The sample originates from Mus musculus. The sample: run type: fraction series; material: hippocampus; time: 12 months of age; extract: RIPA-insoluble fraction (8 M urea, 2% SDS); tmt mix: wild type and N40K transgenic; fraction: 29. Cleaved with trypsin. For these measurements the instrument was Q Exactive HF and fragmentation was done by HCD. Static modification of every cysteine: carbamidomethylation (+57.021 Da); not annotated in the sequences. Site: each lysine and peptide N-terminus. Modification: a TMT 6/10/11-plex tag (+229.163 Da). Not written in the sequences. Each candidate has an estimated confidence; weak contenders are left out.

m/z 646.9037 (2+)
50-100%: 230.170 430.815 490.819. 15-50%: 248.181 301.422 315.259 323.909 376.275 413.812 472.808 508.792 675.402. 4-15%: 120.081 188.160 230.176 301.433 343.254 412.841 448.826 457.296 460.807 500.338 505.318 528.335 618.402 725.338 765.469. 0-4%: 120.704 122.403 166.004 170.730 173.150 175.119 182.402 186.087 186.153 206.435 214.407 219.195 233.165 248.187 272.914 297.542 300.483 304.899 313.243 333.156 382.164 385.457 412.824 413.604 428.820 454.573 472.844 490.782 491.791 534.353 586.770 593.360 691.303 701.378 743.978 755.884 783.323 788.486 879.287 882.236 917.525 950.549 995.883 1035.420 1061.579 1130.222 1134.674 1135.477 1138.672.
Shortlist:
* INAFIEK [0.50]
* LNAFLEK [0.50]
Precursor neutral mass: 1291.793 Da
Fragment matches (top candidate): 376.275 [y1]; 505.318 [y2]; 618.402 [y3]; 765.469 [y4]; 950.549 [y6]; 343.254 [b1]; 457.296 [b2]; 528.335 [b3]; 675.402 [b4]; 788.486 [b5]; 917.525 [b6]; 315.259 [a1]; 500.338 [a3]; 333.156 [internal NAF]; 120.081 [imm F]; 230.170 [cleaved tag]